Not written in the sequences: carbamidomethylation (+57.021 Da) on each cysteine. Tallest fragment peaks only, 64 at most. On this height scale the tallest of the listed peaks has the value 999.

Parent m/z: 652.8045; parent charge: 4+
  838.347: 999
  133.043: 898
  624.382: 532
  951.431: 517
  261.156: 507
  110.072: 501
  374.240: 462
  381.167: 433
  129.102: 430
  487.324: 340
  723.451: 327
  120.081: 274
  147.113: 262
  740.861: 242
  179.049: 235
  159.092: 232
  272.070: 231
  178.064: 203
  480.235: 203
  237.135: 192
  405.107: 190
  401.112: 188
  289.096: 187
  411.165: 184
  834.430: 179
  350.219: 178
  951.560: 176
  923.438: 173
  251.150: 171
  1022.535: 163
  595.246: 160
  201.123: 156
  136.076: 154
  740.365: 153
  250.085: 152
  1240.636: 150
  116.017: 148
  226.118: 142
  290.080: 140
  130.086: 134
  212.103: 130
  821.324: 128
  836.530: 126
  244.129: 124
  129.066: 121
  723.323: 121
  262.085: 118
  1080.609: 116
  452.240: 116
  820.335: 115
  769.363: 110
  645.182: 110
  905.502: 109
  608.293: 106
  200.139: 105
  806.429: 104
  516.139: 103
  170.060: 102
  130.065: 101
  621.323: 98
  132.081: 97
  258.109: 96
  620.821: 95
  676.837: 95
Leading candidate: WGHVGADDLCQECEDIVHILNK
Conf.: high
Modifications: only the fixed ones
Monoisotopic mass: 2607.1846 Da
Backbone bonds with an ion: 16 of 21
Protein match: Pulmonary surfactant-associated protein B (SFTPB, P07988)
Residues: 60-81
Organism: Homo sapiens
Observed mass: 2607.189 Da
Stretches of unproven order: W1-H3, G5-A6, C10-E12
Explained peaks:
  838.347: 999 "b8"
  133.043: 898 "immonium C(cam)"
  624.382: 532 "y5"
  951.431: 517 "b9"
  261.156: 507 "y2"
  110.072: 501 "immonium H"
  374.240: 462 "y3"
  381.167: 433 "b3"
  129.102: 430 "y1-H2O"
  487.324: 340 "y4"
  723.451: 327 "y6"
  120.081: 274 "unknown"
  147.113: 262 "y1"
  740.861: 242 "y12-NH3++"
  179.049: 235 "unknown"
  159.092: 232 "immonium W"
  272.070: 231 "int(EC-H2O)"
  178.064: 203 "unknown"
  480.235: 203 "b4"
  237.135: 192 "int(HV)"
  405.107: 190 "int(CED)"
  401.112: 188 "unknown"
  289.096: 187 "int(CQ)"
  411.165: 184 "unknown"
  834.430: 179 "unknown"
  350.219: 178 "int(IVH)"
  951.560: 176 "y8"
  923.438: 173 "a9"
  251.150: 171 "int(HI)"
  1022.535: 163 "unknown"
  595.246: 160 "unknown"
  201.123: 156 "unknown"
  136.076: 154 "unknown"
  740.365: 153 "y12-H2O++"
  250.085: 152 "unknown"
  1240.636: 150 "y10"
  116.017: 148 "unknown"
  226.118: 142 "unknown"
  290.080: 140 "int(EC)"
  130.086: 134 "y1-NH3"
  212.103: 130 "unknown"
  821.324: 128 "unknown"
  836.530: 126 "y7"
  244.129: 124 "y2-NH3"
  129.066: 121 "int(GA)"
  723.323: 121 "b7"
  262.085: 118 "int(EC-CO)"
  1080.609: 116 "y9"
  452.240: 116 "a4"
  820.335: 115 "b8-H2O"
  769.363: 110 "unknown"
  645.182: 110 "unknown"
  905.502: 109 "unknown"
  608.293: 106 "b6"
  200.139: 105 "unknown"
  806.429: 104 "unknown"
  516.139: 103 "unknown"
  170.060: 102 "unknown"
  130.065: 101 "unknown"
  621.323: 98 "y10++ M+1"
  132.081: 97 "unknown"
  258.109: 96 "int(QE)"
  620.821: 95 "y10++"
  676.837: 95 "unknown"

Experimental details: The sample material stems from Homo sapiens. Conditions of this sample: material: sputum. The peptides result from digestion with trypsin. Tandem mass spectra were obtained on Q Exactive HF.